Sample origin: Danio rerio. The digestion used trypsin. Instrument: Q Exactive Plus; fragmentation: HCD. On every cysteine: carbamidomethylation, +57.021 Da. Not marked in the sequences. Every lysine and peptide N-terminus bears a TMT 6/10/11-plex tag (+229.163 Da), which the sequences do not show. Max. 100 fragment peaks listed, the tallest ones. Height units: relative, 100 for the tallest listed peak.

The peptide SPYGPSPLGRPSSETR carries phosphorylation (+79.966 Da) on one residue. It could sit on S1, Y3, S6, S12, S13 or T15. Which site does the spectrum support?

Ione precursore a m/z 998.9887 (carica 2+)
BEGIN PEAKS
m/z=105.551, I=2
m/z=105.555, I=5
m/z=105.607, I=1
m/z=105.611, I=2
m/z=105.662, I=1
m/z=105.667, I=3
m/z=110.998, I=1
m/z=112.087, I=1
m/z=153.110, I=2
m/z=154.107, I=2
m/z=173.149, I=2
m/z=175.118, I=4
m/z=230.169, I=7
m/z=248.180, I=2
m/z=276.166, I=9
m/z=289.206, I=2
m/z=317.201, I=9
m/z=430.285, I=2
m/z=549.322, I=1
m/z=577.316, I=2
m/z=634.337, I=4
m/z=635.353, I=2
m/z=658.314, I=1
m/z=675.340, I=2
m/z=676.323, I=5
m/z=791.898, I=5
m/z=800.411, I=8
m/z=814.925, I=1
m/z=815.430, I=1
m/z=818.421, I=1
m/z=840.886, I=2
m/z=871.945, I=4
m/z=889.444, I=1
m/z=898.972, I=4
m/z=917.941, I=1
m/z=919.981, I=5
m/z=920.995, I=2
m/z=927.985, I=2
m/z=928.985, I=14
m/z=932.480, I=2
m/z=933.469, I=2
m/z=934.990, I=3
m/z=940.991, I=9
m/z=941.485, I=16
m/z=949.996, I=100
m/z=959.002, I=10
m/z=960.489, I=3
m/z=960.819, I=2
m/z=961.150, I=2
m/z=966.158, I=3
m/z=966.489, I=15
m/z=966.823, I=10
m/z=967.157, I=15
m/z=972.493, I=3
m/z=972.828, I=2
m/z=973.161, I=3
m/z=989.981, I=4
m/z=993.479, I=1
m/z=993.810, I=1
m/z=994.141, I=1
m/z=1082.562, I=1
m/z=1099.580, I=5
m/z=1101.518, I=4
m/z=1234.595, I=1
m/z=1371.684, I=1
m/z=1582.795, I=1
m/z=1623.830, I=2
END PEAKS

The site turns out to be S6: SPYGPS(+79.97)PLGRPSSETR. Judged by b3 at 577.316 and b4 at 634.337, the fit is to S6 and not to Y3. Judged by b1 at 317.201, b3 at 577.316 and b4 at 634.337, the fit is to S6 and not to S1. There is a fit between y6 at 676.323, y8 at 889.444 and y10 at 1099.580 and S6, and none between y6 at 676.323, y8 at 889.444 and y10 at 1099.580 and S12.

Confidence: very strong, 99%
Ion assignments:
y1: 175.118
y2: 276.166
y6: 676.323
y8: 889.444
y10: 1099.580
y15²⁺: 840.886
b1: 317.201
b3: 577.316
b4: 634.337
y6-H2O: 658.314
y10-NH3: 1082.562
y15-H3PO4: 1582.795
y15-H3PO4²⁺: 791.898
b6-H3PO4: 800.411
b14-H3PO4: 1623.830
a1: 289.206
a3: 549.322
p-H3PO4²⁺: 949.996
p-H2O²⁺: 989.981
R-NH3 immonium: 112.087
intact tag: 230.169